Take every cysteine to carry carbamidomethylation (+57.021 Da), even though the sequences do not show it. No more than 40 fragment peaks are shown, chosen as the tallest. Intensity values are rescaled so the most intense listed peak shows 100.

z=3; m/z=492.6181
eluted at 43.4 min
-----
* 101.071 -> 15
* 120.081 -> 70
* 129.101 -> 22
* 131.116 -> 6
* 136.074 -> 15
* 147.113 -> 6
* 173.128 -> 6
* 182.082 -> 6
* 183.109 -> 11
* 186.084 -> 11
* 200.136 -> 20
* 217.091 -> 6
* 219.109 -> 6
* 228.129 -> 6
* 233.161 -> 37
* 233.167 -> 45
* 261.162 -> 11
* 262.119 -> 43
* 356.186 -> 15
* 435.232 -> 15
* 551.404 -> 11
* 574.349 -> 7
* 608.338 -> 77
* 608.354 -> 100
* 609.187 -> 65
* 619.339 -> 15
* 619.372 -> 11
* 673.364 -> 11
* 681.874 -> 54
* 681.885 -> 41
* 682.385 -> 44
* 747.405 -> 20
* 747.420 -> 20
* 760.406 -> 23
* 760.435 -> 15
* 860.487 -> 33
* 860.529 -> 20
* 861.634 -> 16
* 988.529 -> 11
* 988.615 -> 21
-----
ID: LFNLQLQALCKK
Confidence in the match: near certain, 99%
PTMs: only the fixed ones; Share of listed intensity explained: 46%; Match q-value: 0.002; Measured neutral mass: 1474.832 Da; Order taken from the database: N3-L4, A8-L9, C10-K11
Explained peaks: 101.071 is imm Q; 120.081 is imm F; 129.101 is y1-18; 147.113 is y1; 233.167 is a2; 261.162 is b2; 435.232 is y3; 608.354 is y10^2; 619.372 is y5; 673.364 is y11-17^2; 681.885 is y11^2; 682.385 is y11^2 13C; 747.420 is y6; 860.487 is y7; 988.529 is y8

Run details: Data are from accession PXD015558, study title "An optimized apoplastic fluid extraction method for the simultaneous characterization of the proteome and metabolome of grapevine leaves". The specimen is from Vitis vinifera. The study optimises a vacuum-infiltration-centrifugation method to extract apoplastic fluid from grapevine leaves for simultaneous proteome and metabolome profiling. Two cultivars, Trincadeira and Regent, were sampled from clonal plants. Proteins were fractionated by 1D gel and digested in-gel. The enzyme used for digestion was trypsin. For these measurements the instrument was TripleTOF 6600.